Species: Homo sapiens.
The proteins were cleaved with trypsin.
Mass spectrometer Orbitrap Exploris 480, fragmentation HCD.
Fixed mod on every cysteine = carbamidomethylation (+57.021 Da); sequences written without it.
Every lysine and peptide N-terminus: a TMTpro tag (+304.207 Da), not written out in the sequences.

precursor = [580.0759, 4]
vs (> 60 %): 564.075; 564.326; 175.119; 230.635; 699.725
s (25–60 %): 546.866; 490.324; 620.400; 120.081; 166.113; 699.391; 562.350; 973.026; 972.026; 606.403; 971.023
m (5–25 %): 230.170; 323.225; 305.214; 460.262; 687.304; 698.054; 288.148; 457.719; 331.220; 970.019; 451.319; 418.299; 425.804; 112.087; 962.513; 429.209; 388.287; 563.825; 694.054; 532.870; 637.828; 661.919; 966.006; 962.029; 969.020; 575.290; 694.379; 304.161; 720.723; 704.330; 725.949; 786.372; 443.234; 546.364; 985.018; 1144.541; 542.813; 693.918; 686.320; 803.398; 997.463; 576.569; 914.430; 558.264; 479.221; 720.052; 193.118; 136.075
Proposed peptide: LKEIFM[Oxidation]QVEDERR (99%)
Modifications: oxidation on M6
Elemental formula: C89[13C]14H171N23[15N]4O30S
Precursor error: -0.5 ppm
Matched intensity: 60%
Protein: Myosin-10 (MYH10, P35580)
Taxon: Homo sapiens
Precursor neutral mass: 2316.274 Da
Ion assignments: y1+ = 175.119 | y2+ = 331.220 | y2++ = 166.113 | y3+ = 460.262 | y3++ = 230.635 | y4+ = 575.290 | y4++ = 288.148 | y5+ = 704.330 | y6+ = 803.398 | b1+ = 418.299 | b2++ = 425.804 | b3++ = 490.324 | b4++ = 546.866 | b5++ = 620.400 | b6++ = 693.918 | y3-NH3+ = 443.234 | y4-NH3+ = 558.264 | y5-H2O+ = 686.320 | y5-NH3+ = 687.304 | y6-NH3+ = 786.372 | y7-NH3+ = 914.430 | y7-NH3++ = 457.719 | precursor-CH4SO++++ = 564.075 | int KE = 562.350 | immonium R-NH3 = 112.087 | immonium F = 120.081 | cleaved tag = 305.214 | precursor-CH4SO++++ isotope = 564.326